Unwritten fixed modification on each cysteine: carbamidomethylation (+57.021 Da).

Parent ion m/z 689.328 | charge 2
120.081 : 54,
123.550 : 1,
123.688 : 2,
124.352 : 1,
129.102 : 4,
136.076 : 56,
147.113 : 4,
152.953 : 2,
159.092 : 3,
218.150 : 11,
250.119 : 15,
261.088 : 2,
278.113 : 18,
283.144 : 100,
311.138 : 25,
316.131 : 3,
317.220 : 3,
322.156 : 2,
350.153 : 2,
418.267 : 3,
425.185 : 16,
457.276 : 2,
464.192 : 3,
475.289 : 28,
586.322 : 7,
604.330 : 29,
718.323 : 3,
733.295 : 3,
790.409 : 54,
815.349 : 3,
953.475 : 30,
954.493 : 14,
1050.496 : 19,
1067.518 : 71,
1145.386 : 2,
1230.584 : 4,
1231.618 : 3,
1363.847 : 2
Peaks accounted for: immonium F at 120.08 | y1-H2O at 129.10 | immonium Y at 136.08 | y1 at 147.11 | immonium W at 159.09 | y2 at 218.15 | int YN-CO at 250.12 | int YN at 278.11 | a2 at 283.14 | b2 at 311.14 | int WE at 316.13 | y3 at 317.22 | int YW-CO at 322.16 | int YW at 350.15 | y4 at 418.27 | b3 at 425.19 | y5-H2O at 457.28 | int NYW at 464.19 | y5 at 475.29 | y6-H2O at 586.32 | y6 at 604.33 | y7 at 790.41 | y8 at 953.48 | y9-NH3 at 1050.50 | y9 at 1067.52 | y10 at 1230.58
Peptide candidates:
1. FYNYWEGTVAK | near certain
Modifications: none
Elemental formula: C67H88N14O18
Calculated monoisotopic mass: 1376.6401 Da
Explained intensity: 94%
Backbone bonds with an ion: 10 of 10
Neutral mass: 1376.641 Da
Order taken from the database: none

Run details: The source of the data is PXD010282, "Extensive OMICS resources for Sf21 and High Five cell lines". The study covers Spodoptera frugiperda and Trichoplusia ni. Recorded for this sample: strain: High Five; material: cells; extract: tryptic peptides, high pH reversed-phase prefractionated; method: MaxQuant Andromeda peak list, HCD FTMS. Protease for the digest: trypsin. The software merged each recognised isotope cluster into one peak at charge 1.